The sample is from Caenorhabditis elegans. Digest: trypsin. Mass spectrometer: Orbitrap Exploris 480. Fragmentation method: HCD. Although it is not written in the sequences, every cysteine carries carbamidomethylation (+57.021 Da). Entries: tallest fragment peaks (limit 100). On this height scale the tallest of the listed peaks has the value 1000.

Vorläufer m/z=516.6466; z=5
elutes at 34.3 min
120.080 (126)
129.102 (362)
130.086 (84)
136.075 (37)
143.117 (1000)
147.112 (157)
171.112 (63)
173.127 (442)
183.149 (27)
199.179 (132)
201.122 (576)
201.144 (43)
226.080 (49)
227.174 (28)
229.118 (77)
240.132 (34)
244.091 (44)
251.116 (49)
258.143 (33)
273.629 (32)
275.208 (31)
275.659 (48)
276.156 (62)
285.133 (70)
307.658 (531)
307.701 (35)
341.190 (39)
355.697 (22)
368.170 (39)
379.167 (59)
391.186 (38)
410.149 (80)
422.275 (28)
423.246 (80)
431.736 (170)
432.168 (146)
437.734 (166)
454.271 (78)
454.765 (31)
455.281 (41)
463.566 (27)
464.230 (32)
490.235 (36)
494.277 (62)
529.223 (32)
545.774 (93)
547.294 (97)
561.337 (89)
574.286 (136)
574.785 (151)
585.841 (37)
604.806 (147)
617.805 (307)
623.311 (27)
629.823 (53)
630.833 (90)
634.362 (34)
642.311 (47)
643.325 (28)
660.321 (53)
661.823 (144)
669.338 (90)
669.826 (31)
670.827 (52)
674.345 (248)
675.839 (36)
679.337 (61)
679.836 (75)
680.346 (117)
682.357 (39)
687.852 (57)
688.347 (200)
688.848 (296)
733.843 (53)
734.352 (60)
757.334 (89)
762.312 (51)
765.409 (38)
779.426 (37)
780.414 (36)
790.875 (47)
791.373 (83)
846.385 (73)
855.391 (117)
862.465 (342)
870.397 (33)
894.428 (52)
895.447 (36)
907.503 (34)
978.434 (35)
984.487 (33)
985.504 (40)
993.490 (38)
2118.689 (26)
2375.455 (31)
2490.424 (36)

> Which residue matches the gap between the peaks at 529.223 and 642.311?
Observed difference: 113.088. Matching residue: leucine or isoleucine (L/I). Residue mass: 113.084.

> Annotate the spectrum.
120.080 imm. F; 129.102 y1-H2O+; 130.086 y1-NH3+; 147.112 y1+; 275.208 y2+; 285.133 b2+; 368.170 b3-CH4SO+; 379.167 b6++; 422.275 y3+; 432.168 b3+; 454.271 y7++; 529.223 b4+; 547.294 y9++; 604.806 y10++; 642.311 b5+; 660.321 y11-H2O++; 669.338 y11++; 733.843 y12++; 757.334 b6+; 779.426 y6+; 790.875 y13++; 791.373 y13++ iso1; 846.385 y14-H2O++; 855.391 y14++

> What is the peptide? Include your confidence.
FHM[Oxidation]PIDLENEEDADKVEEFKK
Estimated probability: 0.99